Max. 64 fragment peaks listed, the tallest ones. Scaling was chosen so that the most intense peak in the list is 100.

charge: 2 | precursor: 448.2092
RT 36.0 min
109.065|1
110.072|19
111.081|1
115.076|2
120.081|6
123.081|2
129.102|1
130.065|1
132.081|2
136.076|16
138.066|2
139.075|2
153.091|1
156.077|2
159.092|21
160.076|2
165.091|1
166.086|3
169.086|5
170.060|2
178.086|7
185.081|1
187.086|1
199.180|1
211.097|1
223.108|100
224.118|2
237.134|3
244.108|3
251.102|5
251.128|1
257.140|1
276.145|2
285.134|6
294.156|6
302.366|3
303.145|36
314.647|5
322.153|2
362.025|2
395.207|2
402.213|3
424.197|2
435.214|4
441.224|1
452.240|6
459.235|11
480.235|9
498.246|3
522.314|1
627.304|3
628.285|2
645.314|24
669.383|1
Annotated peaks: 166.086 is y1, 303.145 is y2, 402.213 is y3, 459.235 is y4, 645.314 is y5, 251.102 is b2, 285.134 is y2-H2O, 441.224 is y4-H2O, 223.108 is a2, 237.134 is internal VH, 244.108 is internal WG, 294.156 is internal GVH, 480.235 is internal WGVH, 110.072 is imm H, 120.081 is imm F, 136.076 is imm Y, 159.092 is imm W
What it could be: {"SYWGVHF": "98%"}
Elemental formula: C45H54N10O10; Theoretical neutral mass: 894.4024 Da; Precursor error: +1.6 ppm; Cleavages seen: 5 of 6; Peptide ends: one end was not made by the enzyme; Order not fixed by the main ion series: S1-Y2

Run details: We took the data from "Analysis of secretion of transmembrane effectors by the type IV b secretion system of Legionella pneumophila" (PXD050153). Source organism: Legionella pneumophila. Sucrose gradient membrane fractionation into 12 fractions, optional 8 M urea extraction, SDS-PAGE, in-gel trypsin/chymotrypsin digestion; Easy-nLC 1200 reversed phase 57 or 87 min gradient, Q Exactive HF data-dependent HCD. Digestion enzyme: trypsin. Spectra were acquired by HCD fragmentation.